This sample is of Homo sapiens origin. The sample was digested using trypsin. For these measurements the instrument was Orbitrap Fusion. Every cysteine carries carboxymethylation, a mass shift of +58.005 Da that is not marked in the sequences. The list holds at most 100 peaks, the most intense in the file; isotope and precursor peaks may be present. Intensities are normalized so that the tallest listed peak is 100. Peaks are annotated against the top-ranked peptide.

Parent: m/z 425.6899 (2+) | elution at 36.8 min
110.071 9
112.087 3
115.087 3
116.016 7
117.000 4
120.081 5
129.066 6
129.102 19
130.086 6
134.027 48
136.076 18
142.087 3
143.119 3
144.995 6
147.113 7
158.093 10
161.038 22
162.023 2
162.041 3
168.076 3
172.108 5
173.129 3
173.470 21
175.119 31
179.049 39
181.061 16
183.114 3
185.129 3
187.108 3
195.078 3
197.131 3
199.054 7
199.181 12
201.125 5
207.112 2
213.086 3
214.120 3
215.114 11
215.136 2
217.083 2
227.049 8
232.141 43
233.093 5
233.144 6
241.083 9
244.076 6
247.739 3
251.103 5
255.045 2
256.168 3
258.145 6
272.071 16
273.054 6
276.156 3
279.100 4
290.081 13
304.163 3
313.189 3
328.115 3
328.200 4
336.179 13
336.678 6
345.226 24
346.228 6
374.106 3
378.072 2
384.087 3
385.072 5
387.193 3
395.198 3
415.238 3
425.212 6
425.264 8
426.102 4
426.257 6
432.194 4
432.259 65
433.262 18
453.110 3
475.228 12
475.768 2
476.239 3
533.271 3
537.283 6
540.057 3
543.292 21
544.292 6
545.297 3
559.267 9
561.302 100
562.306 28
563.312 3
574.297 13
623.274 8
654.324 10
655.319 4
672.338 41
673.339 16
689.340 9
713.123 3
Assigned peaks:
ion	m/z
y1	175.119
y2	232.141
y3	345.226
y4	432.259
y5	561.302
b2	290.081
y1-17	158.093
y2-17	215.114
y3-17	328.200
y4-17	415.238
y5-18	543.292
y6-17	672.338
y6-18^2+	336.179
b2-18	272.071
b2-17	273.054
a1	134.027
internal-SL-28	173.129
internal-SL-18	183.114
internal-SL	201.125
internal-ES	217.083
internal-SLG	258.145
R-17 immonium	112.087
y2 isotope	233.144
y6-18^2+ isotope	336.678
y3 isotope	346.228
y4 isotope	433.262
y5-18 isotope	544.292
y5-18 2nd isotope	545.297
y5 isotope	562.306
y5 2nd isotope	563.312
y6-17 isotope	673.339
Putative IDs:
* CQESLGR | 0.99
Elemental formula: C32H55N11O14S | Cleavages seen: 5 of 6 | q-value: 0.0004 | From protein: Synaptotagmin-like protein 4 (SYTL4, Q96C24) | Measured neutral mass: 849.365 Da | Residues whose order the peaks leave open: C1-Q2